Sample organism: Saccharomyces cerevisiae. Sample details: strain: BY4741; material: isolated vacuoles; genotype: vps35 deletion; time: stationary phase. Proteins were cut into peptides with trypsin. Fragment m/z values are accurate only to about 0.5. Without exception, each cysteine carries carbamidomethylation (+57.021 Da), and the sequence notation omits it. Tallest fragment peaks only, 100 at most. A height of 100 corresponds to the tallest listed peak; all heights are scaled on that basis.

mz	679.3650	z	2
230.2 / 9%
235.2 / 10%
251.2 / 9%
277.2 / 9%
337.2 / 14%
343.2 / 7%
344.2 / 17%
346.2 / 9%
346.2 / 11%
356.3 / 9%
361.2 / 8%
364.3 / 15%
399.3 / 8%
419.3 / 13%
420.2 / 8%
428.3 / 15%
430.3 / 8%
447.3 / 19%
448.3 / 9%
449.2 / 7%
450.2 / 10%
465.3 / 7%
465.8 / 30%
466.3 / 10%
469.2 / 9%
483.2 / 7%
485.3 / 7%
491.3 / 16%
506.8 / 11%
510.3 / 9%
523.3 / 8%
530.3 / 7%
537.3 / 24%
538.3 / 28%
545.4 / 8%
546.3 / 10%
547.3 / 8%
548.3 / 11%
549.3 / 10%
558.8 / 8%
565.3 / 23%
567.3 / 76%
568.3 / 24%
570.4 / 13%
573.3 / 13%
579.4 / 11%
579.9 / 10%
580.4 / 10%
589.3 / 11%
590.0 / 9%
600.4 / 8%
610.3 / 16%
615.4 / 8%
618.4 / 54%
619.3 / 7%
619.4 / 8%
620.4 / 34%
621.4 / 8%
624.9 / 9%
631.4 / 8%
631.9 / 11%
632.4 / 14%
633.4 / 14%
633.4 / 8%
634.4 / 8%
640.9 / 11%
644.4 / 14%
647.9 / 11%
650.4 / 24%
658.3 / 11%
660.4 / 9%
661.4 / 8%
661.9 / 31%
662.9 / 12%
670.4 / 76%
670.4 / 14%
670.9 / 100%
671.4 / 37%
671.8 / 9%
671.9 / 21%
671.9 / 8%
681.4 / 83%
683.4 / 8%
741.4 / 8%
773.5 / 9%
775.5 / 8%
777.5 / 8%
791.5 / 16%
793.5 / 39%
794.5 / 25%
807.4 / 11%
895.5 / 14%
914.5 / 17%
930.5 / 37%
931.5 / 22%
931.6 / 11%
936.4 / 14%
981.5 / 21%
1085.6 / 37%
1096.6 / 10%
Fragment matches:
- 510.3: y4
- 567.3: y5
- 793.5: y7
- 930.5: y8
- 428.3: b4
- 565.3: b5
- 791.5: b7
- 1096.6: b10
- 346.2: y3-NH3
- 775.5: y7-H2O
- 548.3: b5-NH3
- 660.4: b6-H2O
- 773.5: b7-H2O
- 537.3: a5
- 670.4: prec-H2O++
- 568.3: y5 isotope
- 794.5: y7 isotope
- 931.5: y8 isotope
Suggested sequence: EALNHLIGFTSR (confidence 0.99)
Modified residues: none | Elemental formula: C60H96N18O18 | Calculated monoisotopic mass: 1356.7150 Da | Precursor error: +0.3 ppm | Protein match: Serine/threonine-protein kinase TOR1 (TOR1, P35169) | Location: 1662-1673 | Species: Saccharomyces cerevisiae | Neutral mass: 1356.715 Da | Residues whose order the peaks leave open: E1-N4, F9-T10, S11-R12